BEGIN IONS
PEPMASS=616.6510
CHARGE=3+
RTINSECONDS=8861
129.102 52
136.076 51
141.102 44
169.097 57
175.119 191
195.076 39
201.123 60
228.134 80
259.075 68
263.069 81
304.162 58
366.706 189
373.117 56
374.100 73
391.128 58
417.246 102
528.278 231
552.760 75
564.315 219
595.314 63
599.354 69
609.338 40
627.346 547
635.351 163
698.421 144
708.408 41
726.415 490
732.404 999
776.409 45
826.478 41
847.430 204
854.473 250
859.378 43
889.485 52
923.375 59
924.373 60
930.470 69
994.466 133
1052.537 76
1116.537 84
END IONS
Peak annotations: y1 +R = 175.119, y2 +E = 304.162, y3 +L = 417.246, y4 +F = 564.315, y5 +A = 635.351, y6 +P = 732.404, y6²⁺ = 366.706, y7 +D = 847.430, y8 +M(ox) = 994.466, b4 = 528.278, b5 +V = 627.346, b6 +V = 726.415, b7 +Q = 854.473, b9 +M(ox)D = 1116.537, y8-CH4SO = 930.470, y9-H2O²⁺ = 552.760, b5-H2O = 609.338, b6-H2O = 708.408, b9-CH4SO = 1052.537, a5 = 599.354, a6 = 698.421, a7 = 826.478, precursor-CH4SO³⁺ = 595.314, internal PA-CO = 141.102, internal PA = 169.097, internal VQ = 228.134, internal M(ox)D = 263.069, internal QM(ox)D = 391.128
Putative peptide: ERLQ(deam)VVQM(ox)DPAFLER
Confidence: very likely, 95%
Monoisotopic mass: 1846.9247 Da
Precursor mass error: +3.5 ppm
Share of listed intensity explained: 88%
Bonds covered: 11 of 14
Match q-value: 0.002
Observed mass: 1846.931 Da

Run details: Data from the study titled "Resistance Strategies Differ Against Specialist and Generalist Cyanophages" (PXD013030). Sample details: organism: Synechococcus; treatment: cyanophage infection. Proteolysis was carried out with trypsin. Instrument and fragmentation method: Q Exactive, HCD.